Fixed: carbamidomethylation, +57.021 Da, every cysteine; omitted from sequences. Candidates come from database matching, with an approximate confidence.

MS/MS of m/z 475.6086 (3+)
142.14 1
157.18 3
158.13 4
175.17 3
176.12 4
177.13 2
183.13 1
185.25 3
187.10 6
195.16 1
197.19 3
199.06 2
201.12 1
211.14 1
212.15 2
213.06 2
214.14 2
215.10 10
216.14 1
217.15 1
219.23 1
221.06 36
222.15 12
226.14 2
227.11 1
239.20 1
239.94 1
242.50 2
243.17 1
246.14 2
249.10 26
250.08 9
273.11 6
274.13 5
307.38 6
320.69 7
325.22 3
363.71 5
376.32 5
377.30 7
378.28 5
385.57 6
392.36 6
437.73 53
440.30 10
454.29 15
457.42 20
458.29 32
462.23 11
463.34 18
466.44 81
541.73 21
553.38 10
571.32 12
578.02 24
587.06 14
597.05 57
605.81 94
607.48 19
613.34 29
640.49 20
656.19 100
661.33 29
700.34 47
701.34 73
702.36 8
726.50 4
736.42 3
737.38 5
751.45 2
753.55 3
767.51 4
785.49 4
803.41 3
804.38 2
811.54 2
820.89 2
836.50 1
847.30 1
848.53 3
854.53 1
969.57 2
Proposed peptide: LTQLSEISVAHVK
Certainty: 99%
Modifications: none | Formula: C63H109N17O20 | Theoretical neutral mass: 1423.8035 Da | Cleavages seen: 7 of 12 | From protein: 5'-methylthioadenosine/S-adenosylhomocysteine nucleosidase (mtnN, A6QHE1) | Taxon: Staphylococcus aureus | Measured neutral mass: 1423.804 Da | Stretches of unproven order: L4-E6, A10-K13
Ion assignments: y4 = 454.29; y5 = 553.38; y6 = 640.49; y6^2+ = 320.69; y7 = 753.55; y7^2+ = 377.30; y10^2+ = 541.73; y11^2+ = 605.81; y12^2+ = 656.19; b2 = 215.10; b7 = 785.49; y11-H2O^2+ = 597.05; b2-H2O = 197.19; b3-H2O = 325.22; b7-H2O = 767.51; a2 = 187.10

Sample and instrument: The analysed material came from Staphylococcus aureus subsp. aureus str. Newman. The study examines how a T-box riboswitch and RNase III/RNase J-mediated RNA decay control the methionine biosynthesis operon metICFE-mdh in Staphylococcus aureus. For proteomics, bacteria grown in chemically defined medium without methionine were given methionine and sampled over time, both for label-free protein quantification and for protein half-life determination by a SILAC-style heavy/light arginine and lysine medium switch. Conditions of this sample: strain: Newman; material: cells; medium: chemically defined medium without methionine; treatment: methionine addition after methionine deprivation; dose: 10 mM methionine. The digesting enzyme was trypsin. The fragment scans are low resolution (about ±0.5 m/z).